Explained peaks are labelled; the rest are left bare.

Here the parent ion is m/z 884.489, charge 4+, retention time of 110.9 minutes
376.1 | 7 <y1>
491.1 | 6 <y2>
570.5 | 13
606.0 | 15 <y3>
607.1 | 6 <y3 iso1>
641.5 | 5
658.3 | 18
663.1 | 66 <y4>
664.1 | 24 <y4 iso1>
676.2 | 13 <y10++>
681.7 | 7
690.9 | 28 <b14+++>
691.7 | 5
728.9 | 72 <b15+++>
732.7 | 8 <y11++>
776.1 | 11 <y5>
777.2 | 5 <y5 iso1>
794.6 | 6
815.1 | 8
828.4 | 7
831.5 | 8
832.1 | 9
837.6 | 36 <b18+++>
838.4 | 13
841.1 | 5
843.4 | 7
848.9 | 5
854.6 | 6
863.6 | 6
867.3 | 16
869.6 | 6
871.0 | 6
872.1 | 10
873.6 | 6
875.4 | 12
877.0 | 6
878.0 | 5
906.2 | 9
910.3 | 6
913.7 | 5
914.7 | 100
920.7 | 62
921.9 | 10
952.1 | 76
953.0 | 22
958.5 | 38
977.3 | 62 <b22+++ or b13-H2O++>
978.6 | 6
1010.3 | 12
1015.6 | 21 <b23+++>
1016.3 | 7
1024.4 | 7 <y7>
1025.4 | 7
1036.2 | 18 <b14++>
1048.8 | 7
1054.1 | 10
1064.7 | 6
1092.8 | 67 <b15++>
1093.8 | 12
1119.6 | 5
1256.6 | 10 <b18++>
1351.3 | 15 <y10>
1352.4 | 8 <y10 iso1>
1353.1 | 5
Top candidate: (tmt)-EVELK(tmt)PYIAAHFDVLPTEFTLGDDK(tmt) - confident, 99%
Chemical formula: C156[13C]12H259N32[15N]3O47; Calculated mass: 3533.9266 Da; Intensity explained: 46%; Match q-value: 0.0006; Precursor neutral mass: 3533.927 Da; Order not fixed by the main ion series: E1-V14, P16-E18, F19-T20

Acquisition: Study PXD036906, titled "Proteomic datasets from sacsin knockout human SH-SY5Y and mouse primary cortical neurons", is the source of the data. The sample under study is from Mus musculus. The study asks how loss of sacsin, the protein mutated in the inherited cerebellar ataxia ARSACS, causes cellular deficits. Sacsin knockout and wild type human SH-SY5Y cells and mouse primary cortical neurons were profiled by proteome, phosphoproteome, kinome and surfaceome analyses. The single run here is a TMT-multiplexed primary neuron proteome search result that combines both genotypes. Proteins were cut into peptides with trypsin. Fragmentation was carried out by CID. Expect fragment mass errors of up to 0.5 m/z.